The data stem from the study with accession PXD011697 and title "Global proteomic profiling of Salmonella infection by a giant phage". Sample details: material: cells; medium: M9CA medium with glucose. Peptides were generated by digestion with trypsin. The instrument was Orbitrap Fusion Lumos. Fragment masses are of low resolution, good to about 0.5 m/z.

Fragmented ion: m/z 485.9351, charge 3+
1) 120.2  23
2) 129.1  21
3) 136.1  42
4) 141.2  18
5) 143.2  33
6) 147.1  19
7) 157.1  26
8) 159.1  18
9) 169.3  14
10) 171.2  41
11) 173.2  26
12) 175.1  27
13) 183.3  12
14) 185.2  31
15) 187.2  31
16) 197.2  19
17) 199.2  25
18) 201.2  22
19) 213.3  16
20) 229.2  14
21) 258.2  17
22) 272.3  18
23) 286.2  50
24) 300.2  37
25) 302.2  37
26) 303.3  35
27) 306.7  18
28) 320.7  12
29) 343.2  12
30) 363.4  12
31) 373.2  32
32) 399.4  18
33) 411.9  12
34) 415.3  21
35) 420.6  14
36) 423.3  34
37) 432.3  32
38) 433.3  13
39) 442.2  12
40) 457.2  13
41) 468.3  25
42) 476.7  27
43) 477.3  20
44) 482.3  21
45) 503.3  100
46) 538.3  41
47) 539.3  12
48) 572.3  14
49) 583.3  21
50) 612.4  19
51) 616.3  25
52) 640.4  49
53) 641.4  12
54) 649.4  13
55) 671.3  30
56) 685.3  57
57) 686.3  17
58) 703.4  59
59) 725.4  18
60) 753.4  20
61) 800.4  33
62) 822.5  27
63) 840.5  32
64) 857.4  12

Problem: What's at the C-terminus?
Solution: Arginine, written R.

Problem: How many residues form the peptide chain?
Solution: Peptide length = 13 residues.

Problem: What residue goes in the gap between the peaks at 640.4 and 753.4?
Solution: With a residue mass of 113.1, leucine or isoleucine (L/I) matches the gap of 113.0.

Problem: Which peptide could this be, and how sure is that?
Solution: GTERPVISIAEQR (99%)

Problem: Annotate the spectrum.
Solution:
  157.1 y1-H2O
  159.1 b2
  175.1 y1
  320.7 b6++
  411.9 b8-H2O++
  415.3 y3-NH3
  432.3 y3
  468.3 b9-H2O++
  477.3 b9++
  503.3 y4
  616.3 y5
  640.4 b6
  649.4 y11++
  703.4 y6
  753.4 b7
  822.5 b8-H2O
  840.5 b8

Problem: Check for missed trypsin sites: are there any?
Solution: None present.